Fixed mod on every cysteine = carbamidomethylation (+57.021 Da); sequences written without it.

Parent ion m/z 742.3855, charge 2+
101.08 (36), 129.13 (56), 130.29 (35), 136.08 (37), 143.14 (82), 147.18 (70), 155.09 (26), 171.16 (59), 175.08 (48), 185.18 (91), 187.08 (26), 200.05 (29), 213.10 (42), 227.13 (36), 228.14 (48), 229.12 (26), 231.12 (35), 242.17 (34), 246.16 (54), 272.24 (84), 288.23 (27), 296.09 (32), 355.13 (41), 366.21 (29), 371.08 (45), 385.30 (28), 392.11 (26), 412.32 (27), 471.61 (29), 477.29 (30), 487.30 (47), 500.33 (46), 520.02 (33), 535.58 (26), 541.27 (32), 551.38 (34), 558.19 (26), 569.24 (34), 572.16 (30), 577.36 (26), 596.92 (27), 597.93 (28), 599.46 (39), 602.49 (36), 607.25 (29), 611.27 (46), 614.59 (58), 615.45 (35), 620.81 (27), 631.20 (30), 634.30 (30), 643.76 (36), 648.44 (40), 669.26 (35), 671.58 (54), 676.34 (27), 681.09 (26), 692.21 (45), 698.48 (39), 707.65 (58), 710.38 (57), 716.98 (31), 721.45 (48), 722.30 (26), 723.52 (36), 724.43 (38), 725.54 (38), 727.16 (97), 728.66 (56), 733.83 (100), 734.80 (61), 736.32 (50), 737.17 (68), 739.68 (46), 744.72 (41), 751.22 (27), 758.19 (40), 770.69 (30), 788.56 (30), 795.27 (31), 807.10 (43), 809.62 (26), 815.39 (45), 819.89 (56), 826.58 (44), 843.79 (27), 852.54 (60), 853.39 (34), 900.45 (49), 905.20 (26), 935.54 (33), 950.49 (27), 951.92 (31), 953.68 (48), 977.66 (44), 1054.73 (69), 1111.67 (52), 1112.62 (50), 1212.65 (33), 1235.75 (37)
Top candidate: GLTTGTTLQSYDVK [confident, 99%]
Modified residues: none
Calculated mass: 1482.7566 Da
Precursor mass error: -0.1 ppm
Explained intensity: 22%
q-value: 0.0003
Source protein: Ubiquitin family protein (TGME49_212820, S8GH27)
Position in protein: 76-89
Observed mass: 1482.756 Da
Peak annotations: {"parent-H2O^2": 733.83, "b3": 272.24, "a2": 143.14, "y1": 147.18, "y9": 1054.73, "y7": 852.54, "b2": 171.16, "y2": 246.16, "y10": 1111.67, "y8": 953.68, "y5": 611.27, "Y immonium": 136.08, "y7 isotope": 853.39, "y11": 1212.65, "y8^2": 477.29, "y11-H2O^2": 597.93, "b5-H2O": 412.32}

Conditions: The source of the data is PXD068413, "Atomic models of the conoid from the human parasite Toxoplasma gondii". Biological source: Toxoplasma gondii. enzyme=trypsin. Measured on Orbitrap Eclipse. Fragments were measured at unit resolution, so match them within 0.5 m/z.